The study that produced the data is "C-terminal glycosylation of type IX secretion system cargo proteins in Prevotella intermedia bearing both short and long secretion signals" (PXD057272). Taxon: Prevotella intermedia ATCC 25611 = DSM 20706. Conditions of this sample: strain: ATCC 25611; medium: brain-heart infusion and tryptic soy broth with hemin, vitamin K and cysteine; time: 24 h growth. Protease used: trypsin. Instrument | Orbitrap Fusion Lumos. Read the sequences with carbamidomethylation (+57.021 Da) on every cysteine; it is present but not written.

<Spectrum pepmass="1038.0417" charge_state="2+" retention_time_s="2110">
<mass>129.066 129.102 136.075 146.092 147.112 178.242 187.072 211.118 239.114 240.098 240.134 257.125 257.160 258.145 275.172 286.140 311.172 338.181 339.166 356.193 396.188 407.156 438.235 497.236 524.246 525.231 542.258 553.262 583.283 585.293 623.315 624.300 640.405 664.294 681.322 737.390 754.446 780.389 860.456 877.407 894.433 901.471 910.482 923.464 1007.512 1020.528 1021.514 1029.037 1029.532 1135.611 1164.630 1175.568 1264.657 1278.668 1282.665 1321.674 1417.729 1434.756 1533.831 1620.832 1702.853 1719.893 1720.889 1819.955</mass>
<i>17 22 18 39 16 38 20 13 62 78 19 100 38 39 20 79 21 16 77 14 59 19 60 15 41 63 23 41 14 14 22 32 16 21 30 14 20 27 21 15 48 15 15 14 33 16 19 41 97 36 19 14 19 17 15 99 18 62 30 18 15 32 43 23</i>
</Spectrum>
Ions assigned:
b_2: 257.13
y_11: 1321.67
precursor-NH3++: 1029.53
int. VGE: 286.14
b_2-NH3: 240.10
b_3-NH3: 339.17
b_5-NH3: 525.23
b_2-H2O: 239.11
y_12: 1434.76
y_3: 438.24
b_4-NH3: 396.19
y_7: 894.43
y_15 isotope: 1720.89
y_4: 553.26
b_5-H2O: 524.25
precursor-H2O++: 1029.04
y_2-NH3: 258.15
y_2-H2O: 257.16
y_9: 1135.61
y_8: 1007.51
y_15: 1719.89
b_6-NH3: 624.30
y_5: 681.32
y_13: 1533.83
y_6: 780.39
b_5: 542.26
b_6-H2O: 623.32
y_1-H2O: 129.10
y_5-NH3: 664.29
y_15++: 860.46
y_2: 275.17
int. GE: 187.07
y_10: 1264.66
int. QDY: 407.16
b_11-NH3: 1164.63
imm Y: 136.08
b_15-NH3: 1620.83
y_12-NH3: 1417.73
b_12-NH3: 1278.67
b_3-H2O: 338.18
y_1: 147.11
y_7-NH3: 877.41
y_16-NH3++: 901.47
y_15-NH3: 1702.85
b_3: 356.19
b_7-NH3: 737.39
Peptide: QQVGEVLGEKINVQDYQK
ID confidence: 99%
Modifications: none | Chemical formula: C90H147N25O31 | Theoretical neutral mass: 2074.0695 Da | Backbone bonds with an ion: 15 of 17 | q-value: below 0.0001 | Precursor neutral mass: 2074.069 Da | Residues the ladder does not order: G4-E5